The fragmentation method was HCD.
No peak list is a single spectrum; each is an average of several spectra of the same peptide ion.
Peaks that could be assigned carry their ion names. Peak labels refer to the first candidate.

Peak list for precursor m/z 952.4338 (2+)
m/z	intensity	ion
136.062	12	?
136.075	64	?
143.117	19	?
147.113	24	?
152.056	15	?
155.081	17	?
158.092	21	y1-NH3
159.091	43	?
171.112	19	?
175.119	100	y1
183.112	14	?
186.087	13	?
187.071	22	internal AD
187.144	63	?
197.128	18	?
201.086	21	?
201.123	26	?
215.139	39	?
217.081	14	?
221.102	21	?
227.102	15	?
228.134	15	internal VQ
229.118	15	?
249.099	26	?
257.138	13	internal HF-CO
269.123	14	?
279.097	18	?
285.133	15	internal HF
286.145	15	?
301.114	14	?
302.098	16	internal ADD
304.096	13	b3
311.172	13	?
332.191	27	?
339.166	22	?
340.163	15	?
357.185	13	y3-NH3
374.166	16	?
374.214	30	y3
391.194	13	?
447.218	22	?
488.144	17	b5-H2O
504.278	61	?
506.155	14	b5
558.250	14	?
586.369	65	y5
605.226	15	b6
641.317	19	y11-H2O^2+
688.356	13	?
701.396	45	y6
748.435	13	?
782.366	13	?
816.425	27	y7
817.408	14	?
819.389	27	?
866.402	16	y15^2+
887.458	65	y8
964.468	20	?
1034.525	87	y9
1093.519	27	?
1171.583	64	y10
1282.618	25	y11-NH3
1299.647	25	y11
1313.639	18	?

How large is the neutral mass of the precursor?
Neutral mass: 1902.853 Da; formula: (m/z − 1.00728) × 2.

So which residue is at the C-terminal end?
That is arginine (R).

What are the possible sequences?
GDMSDVQHFADDVIAQR, probability 99%